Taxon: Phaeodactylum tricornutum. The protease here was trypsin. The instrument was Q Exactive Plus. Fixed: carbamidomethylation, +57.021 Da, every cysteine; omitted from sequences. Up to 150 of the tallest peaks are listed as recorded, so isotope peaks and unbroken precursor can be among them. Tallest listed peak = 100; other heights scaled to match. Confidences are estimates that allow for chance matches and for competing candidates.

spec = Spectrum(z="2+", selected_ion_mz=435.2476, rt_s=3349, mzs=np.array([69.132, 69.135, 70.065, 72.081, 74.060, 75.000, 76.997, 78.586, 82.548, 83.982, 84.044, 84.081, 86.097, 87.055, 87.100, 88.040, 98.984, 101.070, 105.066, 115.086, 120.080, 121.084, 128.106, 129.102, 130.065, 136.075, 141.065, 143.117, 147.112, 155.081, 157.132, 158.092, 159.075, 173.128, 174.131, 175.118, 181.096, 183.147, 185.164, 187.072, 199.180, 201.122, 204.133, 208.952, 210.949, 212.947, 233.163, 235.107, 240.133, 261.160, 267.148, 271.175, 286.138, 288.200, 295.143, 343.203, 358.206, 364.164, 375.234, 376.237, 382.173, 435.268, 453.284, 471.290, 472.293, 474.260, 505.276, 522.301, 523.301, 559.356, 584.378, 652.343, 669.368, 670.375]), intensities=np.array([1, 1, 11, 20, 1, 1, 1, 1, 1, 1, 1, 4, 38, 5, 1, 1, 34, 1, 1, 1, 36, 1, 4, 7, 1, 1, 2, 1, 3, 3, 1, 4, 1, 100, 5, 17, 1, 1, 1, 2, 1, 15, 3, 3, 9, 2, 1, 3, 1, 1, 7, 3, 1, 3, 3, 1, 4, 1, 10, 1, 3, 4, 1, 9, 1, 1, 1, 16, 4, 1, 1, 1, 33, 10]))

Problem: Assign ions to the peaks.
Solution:
immonium L/I 86.097
immonium L/I iso1 87.100
immonium F 120.080
immonium F iso1 121.084
y1-NH3 158.092
a2 173.128
a2 iso1 174.131
y1 175.118
b2 201.122
IF-CO internal 233.163
FS internal 235.107
IF internal 261.160
FF-CO internal 267.148
y2-NH3 271.175
y2 288.200
FF internal 295.143
y3-NH3 358.206
FFS-H2O internal 364.164
y3 375.234
y3 iso1 376.237
FFS internal 382.173
y4-NH3 505.276
y4 522.301
y4 iso1 523.301
y5-NH3 652.343
y5 669.368
y5 iso1 670.375

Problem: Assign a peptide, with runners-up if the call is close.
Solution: SIFFSLR (very strong)

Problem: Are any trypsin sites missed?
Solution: No.

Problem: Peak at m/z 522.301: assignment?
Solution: At m/z 522.301 the ion is y4, which denotes the last 4 residues (FSLR), charge 1+.